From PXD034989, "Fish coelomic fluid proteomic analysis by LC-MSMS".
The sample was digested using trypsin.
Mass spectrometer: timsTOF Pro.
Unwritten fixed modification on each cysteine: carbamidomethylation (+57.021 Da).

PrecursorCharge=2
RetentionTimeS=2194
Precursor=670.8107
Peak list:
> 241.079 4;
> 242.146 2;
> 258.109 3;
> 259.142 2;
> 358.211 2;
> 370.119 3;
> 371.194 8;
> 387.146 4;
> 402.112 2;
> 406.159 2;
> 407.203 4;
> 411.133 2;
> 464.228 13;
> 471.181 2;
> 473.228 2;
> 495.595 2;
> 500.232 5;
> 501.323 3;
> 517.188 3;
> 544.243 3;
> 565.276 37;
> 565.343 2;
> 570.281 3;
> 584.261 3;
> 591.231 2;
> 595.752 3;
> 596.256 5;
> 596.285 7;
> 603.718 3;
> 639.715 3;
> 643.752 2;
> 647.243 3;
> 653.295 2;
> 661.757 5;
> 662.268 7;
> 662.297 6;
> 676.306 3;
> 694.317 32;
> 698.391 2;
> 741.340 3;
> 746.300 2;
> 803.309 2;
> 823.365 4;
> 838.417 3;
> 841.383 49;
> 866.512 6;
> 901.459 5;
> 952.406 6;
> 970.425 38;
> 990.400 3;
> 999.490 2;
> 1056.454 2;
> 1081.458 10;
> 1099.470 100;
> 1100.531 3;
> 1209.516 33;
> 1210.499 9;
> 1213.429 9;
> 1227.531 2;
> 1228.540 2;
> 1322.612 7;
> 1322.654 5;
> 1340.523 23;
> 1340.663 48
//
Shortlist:
#1 IQEEFETGMTR 0.99
Modified residues: none; Elemental formula: C56H89N15O21S; Order not shown by the fragments: M9-R11
Annotation:
242.146 b2
258.109 internal QE
259.142 y2-17
371.194 b3
406.159 internal EEF
407.203 y3
464.228 y4
500.232 b4
565.276 y5
662.297 prec-17(2+)
676.306 y6-18
694.317 y6
823.365 y7-18
841.383 y7
952.406 y8-18
970.425 y8
1081.458 y9-18
1099.470 y9
1209.516 y10-18
1210.499 y10-17
1227.531 y10
1228.540 y10 isotope